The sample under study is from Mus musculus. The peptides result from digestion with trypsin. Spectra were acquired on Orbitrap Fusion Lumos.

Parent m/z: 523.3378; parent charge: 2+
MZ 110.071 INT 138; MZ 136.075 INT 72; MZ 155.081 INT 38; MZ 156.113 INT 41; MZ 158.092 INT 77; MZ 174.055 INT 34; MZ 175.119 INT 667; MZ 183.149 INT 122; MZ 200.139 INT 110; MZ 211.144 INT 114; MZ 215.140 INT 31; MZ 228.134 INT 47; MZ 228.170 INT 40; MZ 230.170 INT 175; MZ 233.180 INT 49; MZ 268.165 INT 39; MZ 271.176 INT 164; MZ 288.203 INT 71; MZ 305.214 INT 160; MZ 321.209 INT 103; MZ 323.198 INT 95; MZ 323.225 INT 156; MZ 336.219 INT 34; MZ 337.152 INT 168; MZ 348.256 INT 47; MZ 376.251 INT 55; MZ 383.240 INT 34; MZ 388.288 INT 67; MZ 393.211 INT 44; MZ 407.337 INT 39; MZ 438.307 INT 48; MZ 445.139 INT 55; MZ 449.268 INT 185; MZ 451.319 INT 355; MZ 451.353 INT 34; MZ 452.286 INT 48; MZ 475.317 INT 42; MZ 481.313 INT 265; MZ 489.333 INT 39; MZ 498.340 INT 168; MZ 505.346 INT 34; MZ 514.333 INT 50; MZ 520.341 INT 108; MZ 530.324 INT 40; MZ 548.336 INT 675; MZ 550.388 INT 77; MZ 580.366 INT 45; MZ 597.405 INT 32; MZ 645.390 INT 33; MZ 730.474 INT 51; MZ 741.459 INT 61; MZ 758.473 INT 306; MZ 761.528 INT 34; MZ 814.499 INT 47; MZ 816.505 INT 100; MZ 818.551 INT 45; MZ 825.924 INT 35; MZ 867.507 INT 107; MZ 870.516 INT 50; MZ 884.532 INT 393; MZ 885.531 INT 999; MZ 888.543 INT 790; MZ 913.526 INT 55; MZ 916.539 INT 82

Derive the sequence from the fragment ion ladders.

The 2+ precursor ion, m/z 523.3378, has neutral mass 1044.661 Da.

y series from the C-terminal end, starting value H2O + H+ (19.018):
y1 175.119: +156.101 = R
y2 288.203: +113.084 = L/I
y4 498.340: +210.137 = a gap that fits L/I + P (order open)
y5 597.405: +99.065 = V
Gap between the last y ion and the whole peptide (MH+): 448.26 = a gap that fits G + S, after taking off the terminal +304.21 (order open)

b ions, from the N-terminus, starting at a proton (1.007):
b2 449.268: +448.261 = a gap that fits G + S, after taking off the terminal +304.21 (order open)
b3 548.336: +99.068 = V
b4 645.390: +97.054 = P
b5 758.473: +113.083 = L/I
Spacing between the final b ion and MH+ minus water: 269.18 = a gap that fits L/I + R (order open)

What the steps support is [gap 448.261]VPLLR; they leave the rest open. Mass does not tell L from I, so L stands for either.

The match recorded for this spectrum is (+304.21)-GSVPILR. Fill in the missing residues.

448.261 = (+304.21)-GS (calculated 448.261)
Its calculated mass is 1044.662 Da, and the precursor gives 1044.661.

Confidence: fairly confident, 95%
Peak labels:
| m/z | ion |
|---|---|
| 548.336 | b3 |
| 175.119 | y1 |
| 758.473 | b5 |
| 481.313 | y4-NH3 |
| 449.268 | b2 |
| 498.340 | y4 |
| 271.176 | y2-NH3 |
| 305.214 | whole tag |
| 520.341 | a3 |
| 158.092 | y1-NH3 |
| 288.203 | y2 |
| 730.474 | a5 |
| 514.333 | p-H2O++ |
| 530.324 | b3-H2O |
| 645.390 | b4 |
| 597.405 | y5 |